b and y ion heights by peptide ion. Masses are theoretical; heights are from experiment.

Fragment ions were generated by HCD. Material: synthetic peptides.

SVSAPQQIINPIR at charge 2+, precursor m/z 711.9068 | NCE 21
<pre>
175.1190;4 y1
187.1077;13 b2
274.1397;7 b3
288.2030;1 y2
345.1768;10 b4
385.2558;20 y3
442.2296;1 b5
491.2956;1 y8++
499.2987;20 y4
539.8220;100 y9++
570.2882;2 b6
575.3406;21 y10++
612.3828;15 y5
618.8566;29 y11++
668.3908;1 y12++
698.3468;2 b7
725.4669;8 y6
811.4308;5 b8
853.5254;5 y7
924.5149;5 b9
981.5840;2 y8
1038.5579;6 b10
1078.6367;51 y9
1135.6106;1 b11
1149.6738;3 y10
1236.7059;8 y11
1248.6947;1 b12
</pre>

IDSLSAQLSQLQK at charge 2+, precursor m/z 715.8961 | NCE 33
<pre>
147.1128;24 y1
229.1183;89 b2
275.1714;24 y2
316.1503;100 b3
388.2554;36 y3
422.7480;1 y7++
429.2344;6 b4
501.7826;1 y9++
516.3140;18 y4
587.3035;4 b6
603.3461;68 y5
715.3621;9 b7
716.4301;58 y6
828.4462;8 b8
844.4887;32 y7
915.5258;49 y8
1002.5579;93 y9
1043.5367;2 b10
1115.6418;11 y10
1156.6208;1 b11
1202.6740;18 y11
1317.7009;13 y12
</pre>

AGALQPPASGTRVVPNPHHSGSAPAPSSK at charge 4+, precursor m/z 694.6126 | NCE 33
<pre>
129.0659;7 b2
147.1128;5 y1
200.1030;39 b3
234.1448;8 y2
313.1870;21 b4
321.1768;2 y3
418.2296;27 y4
441.2456;10 b5
489.2667;1 y5
513.2542;14 y11++
538.2984;1 b6
581.7836;1 y12++
586.3195;10 y6
630.3100;10 y13++
687.3315;6 y14++
714.3664;3 y22+++
735.8578;4 y15++
744.3887;2 y8
746.7173;16 y23+++
779.0682;100 y24+++
801.4101;7 y9
821.7545;2 y25+++
888.4421;14 y10
1025.5011;9 y11
1119.5724;7 y23++
1259.6127;2 y13
</pre>

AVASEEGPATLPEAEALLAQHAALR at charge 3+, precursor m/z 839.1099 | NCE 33
<pre>
171.1128;63 b2
175.1190;11 y1
242.1499;31 b3
288.2030;5 y2
329.1819;12 b4
348.2010;1 y6++
359.2401;10 y3
383.7196;2 y7++
430.2773;13 y4
440.2616;8 y8++
458.2245;6 b5
496.8036;2 y9++
532.3222;2 y10++
567.3362;20 y5
587.2672;5 b6
596.8435;1 y11++
632.3621;6 y12++
644.2886;4 b7
695.3947;21 y6
696.8834;2 y13++
741.3414;1 b8
745.4097;81 y14++
766.4318;39 y7
801.9517;20 y15++
812.3785;1 b9
852.4756;9 y16++
879.5159;32 y8
887.9941;3 y17++
913.4261;1 b10
936.5205;26 y18++
965.0312;20 y19++
992.6000;15 y9
1026.5103;2 b11
1029.5526;6 y20++
1063.6371;17 y10
1094.0739;2 y21++
1137.5898;3 y22++
1173.1084;2 y23++
1192.6797;10 y11
1263.7168;9 y12
1392.7594;6 y13
1489.8121;100 y14
1602.8962;7 y15
1703.9438;3 y16
</pre>

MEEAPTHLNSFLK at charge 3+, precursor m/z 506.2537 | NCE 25
<pre>
147.1128;7 y1
260.1969;2 y2
261.0904;29 b2
390.1329;3 b3
429.7452;4 y7++
480.2691;2 y8++
528.7955;53 y9++
564.3140;44 y10++
608.3402;7 y5
628.8353;84 y11++
693.3566;100 y12++
721.4243;9 y6
858.4832;3 y7
1056.5836;10 y9
</pre>

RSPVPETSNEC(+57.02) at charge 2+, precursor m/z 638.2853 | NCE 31
<pre>
179.0485;31 y1
244.1404;4 b2
269.1608;1 b5++
308.0911;7 y2
333.6821;1 b6++
341.1932;1 b3
384.2060;1 b7++
422.1340;5 y3
440.2616;100 b4
484.7434;1 b9++
509.1660;3 y4
537.3143;2 b5
549.2647;6 b10++
610.2137;3 y5
666.3569;17 b6
739.2563;1 y6
767.4046;11 b7
836.3091;31 y7
854.4366;10 b8
968.4796;16 b9
1032.4303;1 y9
1097.5222;21 b10
</pre>

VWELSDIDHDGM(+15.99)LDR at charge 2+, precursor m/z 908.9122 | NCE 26
<pre>
175.1190;37 y1
286.1550;52 b2
415.1976;71 b3
528.2817;19 b4
607.2868;35 y5
645.2750;15 y11++
701.8170;50 y12++
730.3406;10 b6
766.3383;57 y13++
843.4247;15 b7
859.3727;100 y7
859.3779;100 y14++
974.3996;40 y8
1087.4836;16 y9
1202.5106;18 y10
1210.5375;34 b10
1289.5426;48 y11
</pre>

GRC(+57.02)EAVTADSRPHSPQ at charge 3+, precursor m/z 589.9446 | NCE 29
<pre>
147.0764;16 y1
244.1292;91 y2
287.6237;3 b5++
331.1612;19 y3
387.6818;4 b7++
404.7067;26 y7++
462.2201;2 y8++
497.7387;2 y9++
548.2625;7 y10++
565.2729;12 y5
574.2402;9 b5
602.2804;14 b11++
650.8068;3 b12++
673.3086;10 b6
719.3362;50 b13++
762.8522;100 b14++
774.3563;3 b7
777.8519;2 y14++
808.4060;5 y7
923.4330;8 y8
960.4203;32 b9
994.4701;5 y9
1095.5178;5 y10
</pre>

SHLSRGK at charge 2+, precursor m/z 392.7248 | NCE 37
<pre>
147.1128;25 y1
204.1343;9 y2
225.0982;78 b2
338.1823;6 b3
349.2088;18 y6++
360.2354;2 y3
447.2674;39 y4
560.3515;100 y5
697.4104;2 y6
</pre>

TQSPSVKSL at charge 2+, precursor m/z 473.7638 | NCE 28
<pre>
132.1019;4 y1
219.1339;11 y2
230.1135;88 b2
315.6947;7 y6++
317.1456;25 b3
347.2289;20 y3
359.2107;3 y7++
408.2165;1 b8++
423.2400;1 y8++
446.2973;5 y4
501.2303;1 b5
533.3293;6 y5
600.2988;3 b6
630.3821;57 y6
717.4141;100 y7
728.3937;1 b7
815.4258;2 b8
845.4727;1 y8
</pre>